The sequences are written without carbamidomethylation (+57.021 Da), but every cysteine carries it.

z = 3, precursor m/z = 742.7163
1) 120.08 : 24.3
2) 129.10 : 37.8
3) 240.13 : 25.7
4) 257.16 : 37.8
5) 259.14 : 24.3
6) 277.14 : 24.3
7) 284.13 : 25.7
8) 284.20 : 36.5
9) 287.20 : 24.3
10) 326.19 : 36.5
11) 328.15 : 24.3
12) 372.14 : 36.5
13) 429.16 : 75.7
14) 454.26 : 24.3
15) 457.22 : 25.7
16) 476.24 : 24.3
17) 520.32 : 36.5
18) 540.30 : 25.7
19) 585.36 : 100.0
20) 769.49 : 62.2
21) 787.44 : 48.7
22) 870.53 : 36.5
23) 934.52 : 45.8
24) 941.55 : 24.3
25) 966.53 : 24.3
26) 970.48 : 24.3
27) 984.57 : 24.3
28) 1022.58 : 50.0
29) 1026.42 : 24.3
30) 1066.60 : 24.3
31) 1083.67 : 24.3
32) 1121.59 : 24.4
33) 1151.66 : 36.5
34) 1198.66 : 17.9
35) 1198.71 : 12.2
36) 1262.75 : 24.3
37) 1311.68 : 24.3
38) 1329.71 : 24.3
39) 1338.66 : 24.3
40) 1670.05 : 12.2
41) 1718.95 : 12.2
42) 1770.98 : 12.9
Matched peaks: 585.36 = y5, 769.49 = y7, 870.53 = y8, 984.57 = y9, 1198.66 = y11, 1329.71 = y12, 372.14 = b3, 429.16 = b4, 129.10 = y1-18, 1066.60 = y10-17, 1311.68 = y12-18
Peptide call: (+42.01)-AEEGIAAGGVMDVNTALPEVLK
Assignment confidence: very likely, 90%
PTMs: acetylation on the N-terminus; Chemical formula: C96H160N24O34S; Theoretical neutral mass: 2225.1249 Da; Mass error: +1.0 ppm; Matched intensity: 35%; Bonds covered: 8 of 21; From protein: 40S ribosomal protein S12 (A0A8C1MSQ9); Protein positions: 2-23; Organism: Cyprinus carpio; Precursor neutral mass: 2225.127 Da

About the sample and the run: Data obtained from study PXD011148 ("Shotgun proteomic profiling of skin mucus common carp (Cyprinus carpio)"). Origin (species): Cyprinus carpio. Sample conditions: material: skin mucus; treatment: Ichthyophthirius multifiliis exposure by cohabitation; time: 1 day post-exposure; group: exposed 1 day. Digested with trypsin. Tandem mass spectra were obtained on TripleTOF 5600.